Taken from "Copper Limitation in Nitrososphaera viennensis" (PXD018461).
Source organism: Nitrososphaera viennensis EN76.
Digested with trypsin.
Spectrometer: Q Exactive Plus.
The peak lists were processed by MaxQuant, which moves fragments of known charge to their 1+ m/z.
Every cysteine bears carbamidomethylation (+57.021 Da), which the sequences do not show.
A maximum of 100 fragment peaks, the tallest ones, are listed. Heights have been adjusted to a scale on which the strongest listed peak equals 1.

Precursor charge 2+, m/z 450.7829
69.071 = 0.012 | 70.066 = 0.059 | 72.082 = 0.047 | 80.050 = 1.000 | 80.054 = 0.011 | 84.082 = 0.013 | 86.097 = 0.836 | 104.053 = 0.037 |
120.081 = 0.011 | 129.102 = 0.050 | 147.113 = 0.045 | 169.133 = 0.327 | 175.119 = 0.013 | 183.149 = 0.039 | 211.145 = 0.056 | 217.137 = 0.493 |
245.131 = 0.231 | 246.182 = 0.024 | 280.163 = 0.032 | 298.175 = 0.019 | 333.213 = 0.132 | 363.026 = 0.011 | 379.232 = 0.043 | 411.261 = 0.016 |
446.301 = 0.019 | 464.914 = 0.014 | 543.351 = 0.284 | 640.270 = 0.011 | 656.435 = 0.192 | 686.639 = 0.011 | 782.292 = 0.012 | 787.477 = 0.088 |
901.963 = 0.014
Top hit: IMLPISVK, probability 0.99
Error: -0.2 ppm
Intensity explained: 65%
Cleavages seen: 7 of 7
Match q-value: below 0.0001
Protein's organism: Nitrososphaera viennensis
Neutral mass: 899.551 Da
Interpreted peaks: 70.066 (P immonium), 72.082 (V immonium), 84.082 (K-NH3 immonium), 86.097 (L/I immonium), 104.053 (M immonium), 129.102 (y1-H2O), 147.113 (y1), 183.149 (int. LP-CO), 211.145 (int. LP), 217.137 (a2), 245.131 (b2), 246.182 (y2), 280.163 (int. PIS-H2O), 298.175 (int. PIS), 333.213 (y3), 411.261 (int. LPIS), 446.301 (y4), 543.351 (y5), 656.435 (y6), 787.477 (y7)